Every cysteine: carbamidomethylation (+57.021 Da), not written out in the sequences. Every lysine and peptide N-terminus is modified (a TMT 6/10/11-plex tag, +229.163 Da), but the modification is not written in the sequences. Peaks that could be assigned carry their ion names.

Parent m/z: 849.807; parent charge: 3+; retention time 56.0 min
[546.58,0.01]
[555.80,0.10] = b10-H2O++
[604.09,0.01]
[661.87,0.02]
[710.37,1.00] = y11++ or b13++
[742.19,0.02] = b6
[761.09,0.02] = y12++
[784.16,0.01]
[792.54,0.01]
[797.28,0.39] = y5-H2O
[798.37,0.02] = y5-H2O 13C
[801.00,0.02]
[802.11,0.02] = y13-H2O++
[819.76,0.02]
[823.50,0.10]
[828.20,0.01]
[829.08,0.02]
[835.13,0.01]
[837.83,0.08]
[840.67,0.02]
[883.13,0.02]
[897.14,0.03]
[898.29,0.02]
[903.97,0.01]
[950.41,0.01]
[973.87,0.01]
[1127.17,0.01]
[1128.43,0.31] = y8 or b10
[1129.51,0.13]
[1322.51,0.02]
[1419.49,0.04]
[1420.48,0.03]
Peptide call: GASPVTPSTTPPPPTDPQLTK (fairly high)
PTMs: only the fixed ones
Chemical formula: C108[13C]8H189N25[15N]2O36
Intensity explained: 73%
Bond coverage: 2 of 20
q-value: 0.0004
Protein match: Centrosomal protein of 170 kDa protein B (Cep170b, Q80U49)
Neutral mass: 2546.399 Da
Order taken from the database: G1-T6, P7-T9, T10-K21

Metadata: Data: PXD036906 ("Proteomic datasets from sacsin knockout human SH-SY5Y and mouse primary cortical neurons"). The analysed material came from Mus musculus. Digestion protease: trypsin. Frag. method: CID. The fragment scans are low resolution (about ±0.5 m/z).